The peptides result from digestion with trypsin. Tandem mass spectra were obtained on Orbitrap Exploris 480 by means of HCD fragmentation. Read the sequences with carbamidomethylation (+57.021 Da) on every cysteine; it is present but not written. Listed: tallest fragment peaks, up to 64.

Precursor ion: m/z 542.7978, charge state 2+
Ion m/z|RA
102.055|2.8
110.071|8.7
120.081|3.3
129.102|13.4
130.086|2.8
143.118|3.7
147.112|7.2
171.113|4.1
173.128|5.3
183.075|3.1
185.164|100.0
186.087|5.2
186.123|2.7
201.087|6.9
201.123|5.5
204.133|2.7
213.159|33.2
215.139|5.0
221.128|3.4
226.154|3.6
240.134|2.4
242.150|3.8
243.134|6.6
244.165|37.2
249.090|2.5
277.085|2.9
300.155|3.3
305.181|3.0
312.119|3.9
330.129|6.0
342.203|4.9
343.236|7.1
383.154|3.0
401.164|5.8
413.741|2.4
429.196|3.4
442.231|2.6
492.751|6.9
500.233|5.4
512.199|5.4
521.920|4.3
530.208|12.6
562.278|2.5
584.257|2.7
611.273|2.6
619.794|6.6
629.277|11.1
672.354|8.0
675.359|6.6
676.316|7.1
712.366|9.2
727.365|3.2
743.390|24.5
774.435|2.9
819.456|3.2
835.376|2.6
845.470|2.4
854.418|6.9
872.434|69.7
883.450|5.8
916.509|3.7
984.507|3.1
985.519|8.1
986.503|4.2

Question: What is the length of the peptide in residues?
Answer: Residues: 10.

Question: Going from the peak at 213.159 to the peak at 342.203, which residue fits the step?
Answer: The residue mass of glutamate (E) is 129.043, which matches the gap of 129.044.

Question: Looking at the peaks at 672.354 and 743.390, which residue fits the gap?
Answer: For a gap of 71.036, the match is alanine (A), with residue mass 71.037.

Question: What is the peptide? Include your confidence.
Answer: VIEAEAEVPK
Est. probability: 99%
Other contenders: none

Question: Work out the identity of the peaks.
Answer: 147.112 (y1); 244.165 (y2); 343.236 (y3); 672.354 (y6); 743.390 (y7); 872.434 (y8); 985.519 (y9); 213.159 (b2); 342.203 (b3); 129.102 (y1-H2O); 130.086 (y1-NH3); 226.154 (y2-H2O); 854.418 (y8-H2O); 185.164 (a2); 183.075 (internal EA-H2O); 201.087 (internal EA); 215.139 (internal IE-CO); 243.134 (internal IE); 300.155 (internal AEV); 312.119 (internal EAE-H2O); 330.129 (internal EAE); 401.164 (internal EAEA); 429.196 (internal EAEV); 102.055 (imm. E)

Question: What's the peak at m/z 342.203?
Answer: At m/z 342.203 the ion is b3, which denotes the first 3 residues (VIE), charge 1+.

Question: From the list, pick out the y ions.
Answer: y1, y2, y3, y6, y7, y8 and y9.

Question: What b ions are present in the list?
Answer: b2 and b3.

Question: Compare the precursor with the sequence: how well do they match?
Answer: A theoretical m/z of 542.7979 puts the error at -0.1 ppm.